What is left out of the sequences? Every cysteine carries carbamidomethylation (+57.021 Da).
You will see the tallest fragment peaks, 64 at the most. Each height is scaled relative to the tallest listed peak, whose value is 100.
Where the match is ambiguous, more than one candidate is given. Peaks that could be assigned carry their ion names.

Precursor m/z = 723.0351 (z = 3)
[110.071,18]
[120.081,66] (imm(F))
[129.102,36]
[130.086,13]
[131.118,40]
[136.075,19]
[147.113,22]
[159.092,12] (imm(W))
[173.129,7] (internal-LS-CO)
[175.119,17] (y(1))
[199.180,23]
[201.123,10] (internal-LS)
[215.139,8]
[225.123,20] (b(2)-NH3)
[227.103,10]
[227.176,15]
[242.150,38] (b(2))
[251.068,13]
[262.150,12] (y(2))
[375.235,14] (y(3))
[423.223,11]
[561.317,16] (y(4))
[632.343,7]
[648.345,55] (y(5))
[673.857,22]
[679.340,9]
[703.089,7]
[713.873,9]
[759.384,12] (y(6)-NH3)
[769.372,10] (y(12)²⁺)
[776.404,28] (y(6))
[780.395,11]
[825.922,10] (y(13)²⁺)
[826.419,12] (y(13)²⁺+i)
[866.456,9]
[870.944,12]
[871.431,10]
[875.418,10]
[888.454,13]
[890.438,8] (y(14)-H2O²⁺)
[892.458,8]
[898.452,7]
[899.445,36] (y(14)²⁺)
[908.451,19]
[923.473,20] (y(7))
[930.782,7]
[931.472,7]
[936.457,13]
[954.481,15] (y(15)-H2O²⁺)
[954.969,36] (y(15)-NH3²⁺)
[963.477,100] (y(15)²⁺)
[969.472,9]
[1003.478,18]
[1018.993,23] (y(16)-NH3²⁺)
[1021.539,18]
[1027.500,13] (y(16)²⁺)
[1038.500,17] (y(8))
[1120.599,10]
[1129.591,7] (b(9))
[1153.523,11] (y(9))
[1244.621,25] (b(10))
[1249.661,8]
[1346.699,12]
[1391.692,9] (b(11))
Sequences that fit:
#1 LQQFLRDLDDFQSWLSR (confidence 0.99)
PTMs: none
Calculated monoisotopic mass: 2166.0858 Da
Error: -1.1 ppm
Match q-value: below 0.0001
Observed mass: 2166.083 Da

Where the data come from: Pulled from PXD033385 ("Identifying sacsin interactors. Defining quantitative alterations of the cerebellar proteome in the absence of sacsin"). Organisms in this study: Homo sapiens and Mus musculus. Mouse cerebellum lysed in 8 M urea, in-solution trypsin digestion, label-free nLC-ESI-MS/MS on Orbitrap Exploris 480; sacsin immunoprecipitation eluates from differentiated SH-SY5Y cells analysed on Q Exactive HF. The sample: strain: C57BL/6; material: cerebellum; genotype: Sacs knockout; extract: whole tissue lysate (8 M urea); method: Orbitrap Exploris 480. Proteins were cut into peptides with trypsin. Fragmentation was carried out by HCD.